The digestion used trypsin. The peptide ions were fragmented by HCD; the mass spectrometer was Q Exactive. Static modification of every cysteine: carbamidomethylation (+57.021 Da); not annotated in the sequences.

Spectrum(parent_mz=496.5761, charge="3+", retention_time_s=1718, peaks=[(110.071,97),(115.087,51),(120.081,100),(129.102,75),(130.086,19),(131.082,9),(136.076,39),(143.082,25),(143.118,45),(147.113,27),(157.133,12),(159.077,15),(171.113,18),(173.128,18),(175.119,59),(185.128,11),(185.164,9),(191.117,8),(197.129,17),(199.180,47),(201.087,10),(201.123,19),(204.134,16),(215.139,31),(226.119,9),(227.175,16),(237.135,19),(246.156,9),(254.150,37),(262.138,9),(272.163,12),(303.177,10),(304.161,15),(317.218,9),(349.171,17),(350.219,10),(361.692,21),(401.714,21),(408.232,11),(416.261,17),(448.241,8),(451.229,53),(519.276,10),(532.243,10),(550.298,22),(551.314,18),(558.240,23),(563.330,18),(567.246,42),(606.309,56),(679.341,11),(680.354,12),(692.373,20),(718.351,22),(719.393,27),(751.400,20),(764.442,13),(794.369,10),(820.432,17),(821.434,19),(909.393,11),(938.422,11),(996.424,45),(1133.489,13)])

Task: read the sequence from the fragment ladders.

Precursor m/z 496.5761, charge 3+, neutral mass 1486.706 Da.

Reading the y ions from the C-terminus, with water plus a proton (19.018) as the start:
y1 175.119: +156.101 = R
y2 304.161: +129.042 = E
y3 451.229: +147.068 = F
y4 550.298: +99.069 = V
y5 679.341: +129.043 = E
y6 794.369: +115.028 = D
y7 909.393: +115.024 = D
y8 996.424: +87.031 = S
y9 1133.489: +137.065 = H
The gap from the last y ion to the whole peptide (MH+) is 354.22, which corresponds to an unresolved gap

b series | from N-terminus | start H+ (1.007):
b2 143.082: +142.075 = tentatively A + A
b? 938.422: +795.340 = an unresolved gap

From b 143.082, y 1133.489 and the neutral mass: 212.15 = maybe L/I + V; order not shown

Combined: (142.075 Da)(212.15 Da)HSDDEVFER. These steps give only the mass of each gap.

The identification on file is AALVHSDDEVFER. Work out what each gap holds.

- AA: calculated 142.074, observed 142.075
- LV: calculated 212.152, observed 212.15
Total: 1486.705 Da calculated, 1486.706 Da from the precursor.

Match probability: 99%
Fragment assignments: F immonium = 120.081, H immonium = 110.071, y(1) = 175.119, y(3) = 451.229, a(2) = 115.087, y(8) = 996.424, y(9)^2 = 567.246, b(2) = 143.082, y(9)-18^2 = 558.240, y(4) = 550.298, y(2) = 304.161, y(9) = 1133.489, y(5) = 679.341, b(9) = 938.422, y(7) = 909.393, internal LVH = 350.219, y(6) = 794.369, y(3)^2 = 226.119
Probably mixed in: ASLISAVSDK (2+, m/z 495.78): y(1) = 147.113, b(2) = 159.077, y(2) = 262.138, b(3) = 272.163, y(3) = 349.171, y(4) = 448.241, y(5) = 519.276, y(6) = 606.309, y(7) = 719.393